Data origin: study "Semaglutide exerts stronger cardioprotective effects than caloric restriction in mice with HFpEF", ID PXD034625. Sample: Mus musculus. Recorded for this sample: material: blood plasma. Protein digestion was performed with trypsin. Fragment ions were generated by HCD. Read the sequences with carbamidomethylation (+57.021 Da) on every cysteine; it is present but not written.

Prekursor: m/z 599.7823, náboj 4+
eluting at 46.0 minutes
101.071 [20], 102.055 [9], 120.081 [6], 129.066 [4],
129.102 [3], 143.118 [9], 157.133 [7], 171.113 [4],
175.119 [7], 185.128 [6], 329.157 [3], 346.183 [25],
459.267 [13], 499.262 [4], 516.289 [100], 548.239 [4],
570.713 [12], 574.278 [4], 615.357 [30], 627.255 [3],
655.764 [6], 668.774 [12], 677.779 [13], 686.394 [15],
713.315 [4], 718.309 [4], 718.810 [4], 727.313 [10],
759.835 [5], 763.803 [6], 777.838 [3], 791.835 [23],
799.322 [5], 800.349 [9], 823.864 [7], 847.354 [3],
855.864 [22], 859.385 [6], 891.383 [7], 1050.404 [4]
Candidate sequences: {"IASM[Oxidation]EIPNDDITVEQAVGLGNR, carrying a calcium ion in place of two protons (+37.947 Da) at an undetermined site": 0.40, "something unlisted": 0.60}
Peak labels: {"516.289": "y5", "615.357": "y6", "346.183": "y3", "101.071": "imm(Q)", "686.394": "y7", "459.267": "y4", "102.055": "imm(E)", "143.118": "int. AV-CO", "175.119": "y1", "157.133": "a2", "185.128": "b2", "548.239": "b5", "499.262": "y5-NH3", "171.113": "int. AV", "329.157": "y3-NH3"}